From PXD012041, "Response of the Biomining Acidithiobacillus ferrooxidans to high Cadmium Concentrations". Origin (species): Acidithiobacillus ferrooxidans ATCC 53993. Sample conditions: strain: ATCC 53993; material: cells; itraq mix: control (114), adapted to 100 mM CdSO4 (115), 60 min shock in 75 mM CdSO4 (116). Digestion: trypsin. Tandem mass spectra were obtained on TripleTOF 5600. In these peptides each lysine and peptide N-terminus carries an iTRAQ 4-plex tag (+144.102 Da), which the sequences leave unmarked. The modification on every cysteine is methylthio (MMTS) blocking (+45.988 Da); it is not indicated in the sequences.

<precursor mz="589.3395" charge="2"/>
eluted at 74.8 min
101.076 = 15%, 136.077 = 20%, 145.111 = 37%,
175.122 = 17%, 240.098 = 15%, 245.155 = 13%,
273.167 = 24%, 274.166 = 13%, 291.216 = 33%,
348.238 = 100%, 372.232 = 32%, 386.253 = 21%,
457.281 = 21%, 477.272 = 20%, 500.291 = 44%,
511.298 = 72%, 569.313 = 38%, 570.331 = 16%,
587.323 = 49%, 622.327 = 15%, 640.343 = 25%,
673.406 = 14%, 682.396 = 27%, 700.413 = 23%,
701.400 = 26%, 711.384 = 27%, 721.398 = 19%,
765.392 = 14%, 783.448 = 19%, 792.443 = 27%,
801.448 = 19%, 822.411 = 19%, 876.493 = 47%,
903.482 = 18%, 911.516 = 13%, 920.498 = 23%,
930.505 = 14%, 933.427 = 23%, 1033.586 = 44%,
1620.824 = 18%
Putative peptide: IQAMLEGK (0.99)
Modifications: only the fixed ones; Formula: C46[13C]6H92N12[15N]2O14S; Backbone bonds with an ion: 6 of 7; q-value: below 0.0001; Observed mass: 1176.664 Da; Residues whose order the peaks leave open: M4-L5
Interpreted peaks: 291.216 y1, 348.238 y2, 386.253 b2, 457.281 b3, 477.272 y3, 701.400 b5, 721.398 y5, 792.443 y6, 903.482 y7-NH3, 920.498 y7